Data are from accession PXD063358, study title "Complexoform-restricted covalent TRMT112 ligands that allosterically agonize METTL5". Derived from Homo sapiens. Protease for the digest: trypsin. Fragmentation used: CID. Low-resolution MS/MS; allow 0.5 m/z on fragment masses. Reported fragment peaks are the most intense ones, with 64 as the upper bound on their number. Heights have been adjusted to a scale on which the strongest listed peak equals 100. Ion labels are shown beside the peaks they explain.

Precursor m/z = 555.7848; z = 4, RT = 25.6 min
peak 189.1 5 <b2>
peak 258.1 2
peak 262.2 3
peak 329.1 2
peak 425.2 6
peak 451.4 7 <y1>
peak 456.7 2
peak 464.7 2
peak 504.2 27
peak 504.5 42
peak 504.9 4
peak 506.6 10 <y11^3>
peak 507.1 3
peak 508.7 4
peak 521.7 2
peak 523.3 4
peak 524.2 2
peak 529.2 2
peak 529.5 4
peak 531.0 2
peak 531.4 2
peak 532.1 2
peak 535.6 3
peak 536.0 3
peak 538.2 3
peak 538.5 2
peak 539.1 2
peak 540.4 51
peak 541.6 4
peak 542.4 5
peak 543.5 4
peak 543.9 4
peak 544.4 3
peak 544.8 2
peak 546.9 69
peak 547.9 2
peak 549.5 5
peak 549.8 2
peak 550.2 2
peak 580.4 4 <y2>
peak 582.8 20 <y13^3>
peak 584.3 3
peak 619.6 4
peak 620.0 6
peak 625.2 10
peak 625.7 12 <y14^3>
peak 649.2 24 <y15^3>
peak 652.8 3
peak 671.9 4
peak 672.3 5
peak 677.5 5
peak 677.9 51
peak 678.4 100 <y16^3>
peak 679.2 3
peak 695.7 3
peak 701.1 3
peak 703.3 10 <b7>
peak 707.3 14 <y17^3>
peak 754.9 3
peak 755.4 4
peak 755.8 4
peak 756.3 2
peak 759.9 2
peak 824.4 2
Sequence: TSSAQVEGGVHSLHSYEK(tmtpro)
Estimated confidence: 99%
Precursor error: -1.9 ppm; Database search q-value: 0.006